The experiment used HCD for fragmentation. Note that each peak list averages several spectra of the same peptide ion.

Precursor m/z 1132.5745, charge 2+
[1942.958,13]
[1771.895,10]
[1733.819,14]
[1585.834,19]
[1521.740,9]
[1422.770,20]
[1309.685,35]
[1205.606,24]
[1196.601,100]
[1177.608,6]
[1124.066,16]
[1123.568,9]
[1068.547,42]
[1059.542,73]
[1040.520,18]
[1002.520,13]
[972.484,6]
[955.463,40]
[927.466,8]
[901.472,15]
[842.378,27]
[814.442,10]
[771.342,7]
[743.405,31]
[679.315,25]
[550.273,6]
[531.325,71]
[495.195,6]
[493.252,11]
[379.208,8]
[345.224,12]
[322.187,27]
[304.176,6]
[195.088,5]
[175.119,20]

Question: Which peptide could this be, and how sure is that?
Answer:
- LAHGNGEYLIHGTSAPDSVGLR (confidence 0.99)

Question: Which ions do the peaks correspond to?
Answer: 1196.601 -> y12; 1059.542 -> y11; 531.325 -> y5; 1068.547 -> b10; 955.463 -> b9; 1309.685 -> y13; 743.405 -> y7; 322.187 -> b3; 842.378 -> b8; 679.315 -> b7; 1205.606 -> b11; 175.119 -> y1; 1422.770 -> y14; 1585.834 -> y15; 1040.520 -> y20++; 1124.066 -> parent-NH3++; 901.472 -> y9; 1733.819 -> b17; 1002.520 -> y10; 1942.958 -> y19; 345.224 -> y3; 493.252 -> b5; 1771.895 -> y17; 814.442 -> y8; 1123.568 -> parent-H2O++; 1521.740 -> b15; 927.466 -> a9; 379.208 -> b4; 550.273 -> b6; 1177.608 -> a11; 304.176 -> b3-H2O; 195.088 -> int(HG)